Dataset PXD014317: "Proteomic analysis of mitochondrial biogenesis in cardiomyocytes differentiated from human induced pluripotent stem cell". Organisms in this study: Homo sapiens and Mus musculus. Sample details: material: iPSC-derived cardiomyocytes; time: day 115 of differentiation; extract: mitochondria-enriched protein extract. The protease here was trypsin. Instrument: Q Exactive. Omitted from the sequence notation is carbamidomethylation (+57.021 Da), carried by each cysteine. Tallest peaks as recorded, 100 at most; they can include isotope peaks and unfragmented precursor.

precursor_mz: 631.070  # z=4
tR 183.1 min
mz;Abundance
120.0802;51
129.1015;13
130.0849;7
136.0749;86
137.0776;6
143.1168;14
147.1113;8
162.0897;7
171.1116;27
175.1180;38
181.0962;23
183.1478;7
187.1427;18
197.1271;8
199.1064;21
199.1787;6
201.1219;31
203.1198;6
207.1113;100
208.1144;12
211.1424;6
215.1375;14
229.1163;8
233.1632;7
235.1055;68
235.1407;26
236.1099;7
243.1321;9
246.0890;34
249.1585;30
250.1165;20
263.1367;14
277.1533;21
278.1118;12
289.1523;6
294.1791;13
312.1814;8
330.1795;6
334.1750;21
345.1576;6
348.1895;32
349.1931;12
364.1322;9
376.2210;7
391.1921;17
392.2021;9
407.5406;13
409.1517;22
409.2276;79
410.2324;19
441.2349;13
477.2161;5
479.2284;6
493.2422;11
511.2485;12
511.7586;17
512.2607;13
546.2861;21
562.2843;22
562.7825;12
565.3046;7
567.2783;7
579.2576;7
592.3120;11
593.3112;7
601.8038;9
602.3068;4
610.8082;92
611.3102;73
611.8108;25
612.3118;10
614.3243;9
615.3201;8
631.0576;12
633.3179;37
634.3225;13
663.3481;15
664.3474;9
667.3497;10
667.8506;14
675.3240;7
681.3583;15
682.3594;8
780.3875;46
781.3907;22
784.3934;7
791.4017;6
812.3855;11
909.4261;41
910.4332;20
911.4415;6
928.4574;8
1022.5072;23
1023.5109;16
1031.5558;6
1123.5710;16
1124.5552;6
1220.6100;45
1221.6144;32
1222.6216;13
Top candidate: SFIYVAVMNYLPTLEFSHPHR [almost certain, 99%]
Modifications: none
Molecular formula: C119H173N29O30S
Theoretical neutral mass: 2520.2624 Da
Matched intensity: 86%
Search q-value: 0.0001
Neutral mass: 2520.251 Da
Assigned peaks: 120.0802 [immonium F]; 136.0749 [immonium Y]; 137.0776 [immonium Y iso1]; 143.1168 [internal VA-CO]; 171.1116 [internal VA]; 175.1180 [y1]; 181.0962 [internal PT-H2O]; 183.1478 [internal LP-CO]; 187.1427 [internal TL-CO]; 197.1271 [internal TL-H2O]; 199.1064 [internal PT]; 207.1113 [a2]; 208.1144 [a2 iso1]; 211.1424 [internal LP]; 215.1375 [internal TL]; 235.1055 [b2]; 235.1407 [internal YV-CO]; 236.1099 [b2 iso1]; 243.1321 [internal LE]; 246.0890 [internal MN]; 249.1585 [internal IY-CO]; 250.1165 [internal NY-CO]; 263.1367 [internal YV]; 277.1533 [internal IY]; 278.1118 [internal NY]; 330.1795 [b3-H2O]; 334.1750 [internal YVA]; 345.1576 [internal VMN]; 348.1895 [b3]; 349.1931 [b3 iso1]; 376.2210 [internal IYV]; 391.1921 [internal NYL]; 392.2021 [y3-NH3]; 407.5406 [y10^3+]; 409.1517 [internal MNY]; 409.2276 [y3]; 410.2324 [y3 iso1]; 441.2349 [internal PTLE]; 493.2422 [b4-H2O]; 511.2485 [b4]; 511.7586 [y8^2+]; 512.2607 [y8^2+ iso1]; 546.2861 [y4]; 562.2843 [y9^2+]; 562.7825 [y9^2+ iso1]; 592.3120 [b5-H2O]; 593.3112 [b5-H2O iso1]; 601.8038 [y10-H2O^2+]; 602.3068 [y10-H2O^2+ iso1]; 610.8082 [y10^2+]; 611.3102 [y10^2+ iso1]; 611.8108 [y10^2+ iso2]; 612.3118 [y10^2+ iso3]; 633.3179 [y5]; 634.3225 [y5 iso1]; 663.3481 [b6-H2O]; 664.3474 [b6-H2O iso1]; 667.3497 [y11^2+]; 667.8506 [y11^2+ iso1]; 681.3583 [b6]; 682.3594 [b6 iso1]; 780.3875 [y6]; 781.3907 [y6 iso1]; 909.4261 [y7]; 910.4332 [y7 iso1]; 911.4415 [y7 iso2]; 1022.5072 [y8]; 1023.5109 [y8 iso1]; 1220.6100 [y10]; 1221.6144 [y10 iso1]; 1222.6216 [y10 iso2]